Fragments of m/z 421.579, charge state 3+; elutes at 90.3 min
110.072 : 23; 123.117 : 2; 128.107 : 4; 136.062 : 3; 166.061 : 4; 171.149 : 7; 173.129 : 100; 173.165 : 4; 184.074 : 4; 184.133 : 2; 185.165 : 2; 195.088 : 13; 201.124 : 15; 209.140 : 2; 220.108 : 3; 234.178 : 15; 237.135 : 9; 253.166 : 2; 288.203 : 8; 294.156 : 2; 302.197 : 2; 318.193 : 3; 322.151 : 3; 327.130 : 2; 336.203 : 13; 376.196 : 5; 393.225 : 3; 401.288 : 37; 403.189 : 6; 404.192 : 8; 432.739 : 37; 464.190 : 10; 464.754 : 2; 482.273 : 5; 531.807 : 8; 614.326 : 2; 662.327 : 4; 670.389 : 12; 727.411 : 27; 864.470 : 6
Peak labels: 288.203 -> y2; 401.288 -> y3; 670.389 -> y6; 727.411 -> y7; 864.470 -> y8; 432.739 -> y8^2+; 482.273 -> y9^2+; 531.807 -> y10^2+; 201.124 -> b2; 173.129 -> a2; 195.088 -> int. HG; 209.140 -> int. VH-CO; 237.135 -> int. VH; 294.156 -> int. VHG; 327.130 -> int. GPGD; 336.203 -> int. VVH; 393.225 -> int. VVHG; 110.072 -> Imm-H
Ranked matches: {"SLVVHGPGDIRL": 0.99}
Formula: C56H95N17O16; Share of listed intensity explained: 77%; Bonds covered: 7 of 11; Residues the ladder does not order: S1-L2, P7-D9, R11-L12

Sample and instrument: Taxonomy: Mus musculus. Heat-stabilized tissue extracted with 0.5% acetic acid or 6 M urea, 10 kDa MWCO filtration, C8 StageTips, no reduction/alkylation; nano-LC C18 160 min gradient on Q Exactive/QE HF, top6 HCD DDA. Digestion protocol: none (no protease). Method used for fragmentation: HCD.